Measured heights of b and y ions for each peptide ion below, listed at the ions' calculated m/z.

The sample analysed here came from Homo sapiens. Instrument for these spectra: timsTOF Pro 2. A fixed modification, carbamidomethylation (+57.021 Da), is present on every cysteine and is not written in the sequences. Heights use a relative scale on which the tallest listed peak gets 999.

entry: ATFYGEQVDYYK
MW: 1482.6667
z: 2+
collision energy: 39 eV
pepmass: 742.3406
    Peak m/z        Abund          Ion
======================================
      310.18          135           y2
      320.16           62           b3
      473.24          203           y3
      483.22          108           b4
      540.25           75           b5
      588.27          489           y4
      669.29          148           b6
      687.33          254           y5
      797.35           89           b7
      815.39          269           y6
      896.41           66           b8
      944.44          135           y7
     1001.46          999           y8
     1011.44           40           b9
     1164.52          399           y9
     1174.51           42          b10
     1311.59          139          y10
//

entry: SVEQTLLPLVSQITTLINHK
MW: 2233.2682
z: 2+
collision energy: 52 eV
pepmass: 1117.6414
    Peak m/z        Abund          Ion
======================================
      398.21          999           y3
      444.21          569           b4
      511.30          291           y4
      545.26          728           b5
      624.38          860           y5
      658.34          603           b6
      725.43          930           y6
      771.42          867           b7
      826.48          798           y7
      939.56          590           y8
     1080.63          867          b10
     1154.65          603          y10
     1408.80          534          b13
     1463.86          250          y13
//

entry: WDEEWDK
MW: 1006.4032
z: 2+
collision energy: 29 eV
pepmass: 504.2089
    Peak m/z        Abund          Ion
======================================
      431.16          484           b3
      448.22          643           y3
      577.26          711           y4
      706.30          999           y5
      821.33          303           y6
//

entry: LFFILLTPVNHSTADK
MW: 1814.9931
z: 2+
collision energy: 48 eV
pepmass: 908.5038
    Peak m/z        Abund          Ion
======================================
      408.23          999           b3
      521.26          696           y5
      521.31          393           b4
      634.40          333           b5
      658.32          338           y6
      747.48           50           b6
      772.36          442           y7
      848.53          388           b7
      968.48          403           y9
     1069.53          398          y10
     1182.61          621          y11
     1295.70          338          y12
//